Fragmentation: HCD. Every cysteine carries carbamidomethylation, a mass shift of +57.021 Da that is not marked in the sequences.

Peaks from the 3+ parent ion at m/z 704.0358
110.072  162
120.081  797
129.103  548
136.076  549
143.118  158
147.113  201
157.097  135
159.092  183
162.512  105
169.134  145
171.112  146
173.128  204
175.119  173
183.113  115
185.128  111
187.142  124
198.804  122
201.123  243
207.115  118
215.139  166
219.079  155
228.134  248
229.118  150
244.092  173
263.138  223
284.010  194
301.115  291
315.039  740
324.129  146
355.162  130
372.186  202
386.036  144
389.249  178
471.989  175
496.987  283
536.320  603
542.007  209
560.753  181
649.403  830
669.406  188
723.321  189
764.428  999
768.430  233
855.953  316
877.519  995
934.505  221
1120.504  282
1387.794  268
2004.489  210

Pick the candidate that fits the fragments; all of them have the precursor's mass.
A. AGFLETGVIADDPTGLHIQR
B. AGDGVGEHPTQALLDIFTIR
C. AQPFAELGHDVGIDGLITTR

(B)
Matched b and y ions by option: 1 for A, 12 for B and 1 for C.

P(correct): 0.99
Peaks accounted for:
110.072: imm. H
120.081: imm. F
129.103: internal GV-CO
157.097: internal GV
175.119: y1
185.128: internal AL
187.142: internal TI-CO
201.123: internal LD-CO
215.139: internal TI
229.118: internal LD
244.092: b3
301.115: b4
324.129: internal GEH
389.249: y3
536.320: y4
560.753: b12^2
649.403: y5
764.428: y6
855.953: y15^2
877.519: y7
1120.504: b12
1387.794: y12